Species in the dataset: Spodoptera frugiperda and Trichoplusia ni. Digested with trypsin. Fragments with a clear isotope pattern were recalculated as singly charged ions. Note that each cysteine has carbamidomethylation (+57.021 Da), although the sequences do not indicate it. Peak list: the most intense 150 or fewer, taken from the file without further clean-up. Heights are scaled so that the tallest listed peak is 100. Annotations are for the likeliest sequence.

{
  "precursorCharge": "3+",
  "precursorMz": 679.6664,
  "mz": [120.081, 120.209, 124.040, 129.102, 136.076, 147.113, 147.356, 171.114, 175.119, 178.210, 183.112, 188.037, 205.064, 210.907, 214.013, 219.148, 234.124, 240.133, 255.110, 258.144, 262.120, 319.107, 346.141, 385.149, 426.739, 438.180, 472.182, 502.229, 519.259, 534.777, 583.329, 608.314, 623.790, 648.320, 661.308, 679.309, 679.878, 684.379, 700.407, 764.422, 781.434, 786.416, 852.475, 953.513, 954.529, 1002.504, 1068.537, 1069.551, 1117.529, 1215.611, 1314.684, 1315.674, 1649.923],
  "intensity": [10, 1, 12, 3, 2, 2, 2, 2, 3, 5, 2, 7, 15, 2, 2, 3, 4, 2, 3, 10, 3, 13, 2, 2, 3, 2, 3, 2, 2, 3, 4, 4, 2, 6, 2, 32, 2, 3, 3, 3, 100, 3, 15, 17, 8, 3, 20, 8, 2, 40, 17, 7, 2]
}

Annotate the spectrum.
120.081 -> immonium F, 171.114 -> internal AV, 175.119 -> y1, 205.064 -> b2, 234.124 -> internal NF-CO, 240.133 -> internal SAV-H2O, 255.110 -> b3-CH4SO, 258.144 -> internal SAV, 262.120 -> internal NF, 319.107 -> b3, 426.739 -> y8²⁺, 534.777 -> y10²⁺, 583.329 -> y5, 608.314 -> y11²⁺, 684.379 -> y6, 781.434 -> y7, 786.416 -> y15²⁺, 852.475 -> y8, 953.513 -> y9, 1068.537 -> y10, 1215.611 -> y11, 1314.684 -> y12

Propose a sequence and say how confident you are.
GM[+15.9949]NFSAVVFDTAPTGHTLR - 99%

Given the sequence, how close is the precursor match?
theoretical_mz=679.6668; error=-0.6 ppm.